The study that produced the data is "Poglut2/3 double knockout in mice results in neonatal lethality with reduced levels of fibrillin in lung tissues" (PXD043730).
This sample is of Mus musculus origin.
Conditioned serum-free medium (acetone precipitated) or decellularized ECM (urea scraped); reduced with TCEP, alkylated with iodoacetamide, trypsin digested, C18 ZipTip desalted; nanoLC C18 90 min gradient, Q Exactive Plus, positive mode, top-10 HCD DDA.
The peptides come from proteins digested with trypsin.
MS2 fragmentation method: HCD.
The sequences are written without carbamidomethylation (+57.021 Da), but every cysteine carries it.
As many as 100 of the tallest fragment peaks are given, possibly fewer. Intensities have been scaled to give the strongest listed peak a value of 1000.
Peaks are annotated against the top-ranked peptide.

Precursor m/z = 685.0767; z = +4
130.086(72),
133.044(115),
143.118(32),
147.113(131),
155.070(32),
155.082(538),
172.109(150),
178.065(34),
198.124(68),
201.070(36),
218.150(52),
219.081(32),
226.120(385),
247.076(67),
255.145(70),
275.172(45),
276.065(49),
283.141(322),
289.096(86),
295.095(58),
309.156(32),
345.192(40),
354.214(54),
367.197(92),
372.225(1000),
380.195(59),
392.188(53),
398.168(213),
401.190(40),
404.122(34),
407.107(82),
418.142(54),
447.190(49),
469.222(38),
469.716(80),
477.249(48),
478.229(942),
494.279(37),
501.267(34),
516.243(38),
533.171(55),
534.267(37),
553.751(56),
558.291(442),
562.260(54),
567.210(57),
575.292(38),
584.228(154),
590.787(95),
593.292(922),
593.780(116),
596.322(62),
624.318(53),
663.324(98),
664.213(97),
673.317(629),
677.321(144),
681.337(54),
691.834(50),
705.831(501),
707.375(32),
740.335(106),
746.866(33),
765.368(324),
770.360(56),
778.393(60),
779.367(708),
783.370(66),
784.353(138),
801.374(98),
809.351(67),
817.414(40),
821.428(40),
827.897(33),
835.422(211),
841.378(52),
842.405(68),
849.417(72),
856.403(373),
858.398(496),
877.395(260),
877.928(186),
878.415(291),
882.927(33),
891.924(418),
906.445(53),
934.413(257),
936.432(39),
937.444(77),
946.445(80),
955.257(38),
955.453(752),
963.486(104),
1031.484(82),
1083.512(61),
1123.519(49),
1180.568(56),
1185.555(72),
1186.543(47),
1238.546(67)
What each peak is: y(1) 147.113; y(2) 218.150; y(3) 275.172; y(4) 372.225; y(5) 501.267; y(6) 558.291; y(7) 673.317; y(8) 801.374; y(8) 2+ 401.190; y(9) 858.398; y(10) 955.453; y(10) 2+ 478.229; y(12) 1083.512; y(13) 1180.568; y(13) 2+ 590.787; b(5) 398.168; b(8) 740.335; b(9) 877.395; b(10) 934.413; b(11) 2+ 516.243; b(15) 2+ 677.321; b(16) 2+ 705.831; b(17) 2+ 779.367; b(18) 2+ 827.897; b(19) 2+ 856.403; b(20) 2+ 891.924; y(1)-NH3 130.086; y(4)-H2O 354.214; y(8)-H2O 783.370; y(8)-NH3 784.353; y(8)-H2O 2+ 392.188; y(9)-NH3 841.378; y(10)-H2O 937.444; y(10)-H2O 2+ 469.222; y(10)-NH3 2+ 469.716; b(17)-H2O 2+ 770.360; GP internal 155.082; GPA internal 226.120; PGQ internal 283.141; GPPG internal 309.156; PGPAG internal 380.195; PPGPAG internal 477.249
Sequences that fit:
  GGPGERGEHGPPGPAGFPGAPGQN[Deamidated]GEPGAK 99%
Theoretical neutral mass: 2736.2641 Da; Mass error: +5.0 ppm; Intensity explained: 66%; Backbone bonds with an ion: 20 of 29; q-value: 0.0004; Organism: Mus musculus; Residues whose order the peaks leave open: G1-E5, R6-E8, P12-A15